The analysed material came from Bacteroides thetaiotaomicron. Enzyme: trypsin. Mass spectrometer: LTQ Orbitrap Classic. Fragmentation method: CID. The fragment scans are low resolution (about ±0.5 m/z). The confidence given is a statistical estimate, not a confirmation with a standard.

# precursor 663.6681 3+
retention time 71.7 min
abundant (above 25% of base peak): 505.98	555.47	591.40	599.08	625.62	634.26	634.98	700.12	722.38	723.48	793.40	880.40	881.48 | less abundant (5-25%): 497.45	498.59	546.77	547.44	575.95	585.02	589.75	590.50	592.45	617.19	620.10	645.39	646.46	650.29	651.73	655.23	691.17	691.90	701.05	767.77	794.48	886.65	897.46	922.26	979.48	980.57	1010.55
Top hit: FGHINAQEIVSAMPEFAK [99%]
Elemental formula: C90H137N23O26S
Monoisotopic mass: 1987.9826 Da
Share of listed intensity explained: 65%
Backbone bonds with an ion: 8 of 17
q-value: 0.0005
From protein: Membrane protein (BatF92_02180, A0A0P0F000)
Protein positions: 24-41
Order not fixed by the main ion series: F1-I4, N5-E8, P14-F16, A17-K18
Fragment ions: 505.98 (b9++); 555.47 (b10++); 591.40 (y5); 592.45 (y5 isotope); 599.08 (b11++); 634.26 (b12++); 700.12 (b13++); 722.38 (y6); 723.48 (y6 isotope); 767.77 (y14++); 793.40 (y7); 880.40 (y8); 881.48 (y8 isotope); 886.65 (b16++); 897.46 (b8); 979.48 (y9); 980.57 (y9 isotope); 1010.55 (b9)